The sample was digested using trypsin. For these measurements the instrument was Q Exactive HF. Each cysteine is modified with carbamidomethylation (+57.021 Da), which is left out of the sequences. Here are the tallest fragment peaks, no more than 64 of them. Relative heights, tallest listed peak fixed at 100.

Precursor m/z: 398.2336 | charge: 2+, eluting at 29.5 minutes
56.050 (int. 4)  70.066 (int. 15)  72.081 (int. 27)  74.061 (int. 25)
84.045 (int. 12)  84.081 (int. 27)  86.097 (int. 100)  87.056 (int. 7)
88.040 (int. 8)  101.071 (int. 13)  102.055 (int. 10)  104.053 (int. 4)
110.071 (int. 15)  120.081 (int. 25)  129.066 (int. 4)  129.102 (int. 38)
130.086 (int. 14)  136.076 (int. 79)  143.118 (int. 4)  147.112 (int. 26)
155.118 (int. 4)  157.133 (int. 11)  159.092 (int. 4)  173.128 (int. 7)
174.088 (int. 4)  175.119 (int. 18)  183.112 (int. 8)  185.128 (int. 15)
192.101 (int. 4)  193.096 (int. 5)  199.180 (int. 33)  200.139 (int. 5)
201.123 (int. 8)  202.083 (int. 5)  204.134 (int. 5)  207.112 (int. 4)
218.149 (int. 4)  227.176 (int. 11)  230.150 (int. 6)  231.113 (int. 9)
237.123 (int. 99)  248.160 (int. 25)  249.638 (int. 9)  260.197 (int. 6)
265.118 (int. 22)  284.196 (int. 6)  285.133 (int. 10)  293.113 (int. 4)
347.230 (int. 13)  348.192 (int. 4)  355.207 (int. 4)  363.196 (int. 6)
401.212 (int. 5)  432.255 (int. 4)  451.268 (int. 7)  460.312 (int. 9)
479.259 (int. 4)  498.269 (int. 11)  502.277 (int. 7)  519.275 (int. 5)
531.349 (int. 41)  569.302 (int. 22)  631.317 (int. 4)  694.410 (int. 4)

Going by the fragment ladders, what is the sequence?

The 2+ precursor at m/z 398.2336 corresponds to a neutral mass of 794.453 Da.

y ladder, read from the C-terminal end, beginning with water plus a proton (19.018):
y1 147.112: +128.094 = K
y2 248.160: +101.048 = T
y3 347.230: +99.070 = V
y4 460.312: +113.082 = L/I
y5 531.349: +71.037 = A
y6 694.410: +163.061 = Y
From the final y ion to the whole peptide (MH+): 101.05 = T

The peptide TYALVTK is the match, with a theoretical mass of 794.454 Da. The steps do not tell L from I, so the letters chosen there are not shown by the ladders.

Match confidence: 99%
Marked peaks: 72.081 is V immonium; 74.061 is a1; 84.081 is K-NH3 immonium; 86.097 is L/I immonium; 129.102 is y1-H2O; 130.086 is y1-NH3; 136.076 is Y immonium; 147.112 is y1; 157.133 is int AL-CO; 173.128 is int VT-CO; 183.112 is int VT-H2O; 185.128 is int AL; 201.123 is int VT; 230.150 is y2-H2O; 237.123 is a2; 248.160 is y2; 265.118 is b2; 284.196 is int ALV; 347.230 is y3; 348.192 is int YAL; 460.312 is y4; 531.349 is y5; 694.410 is y6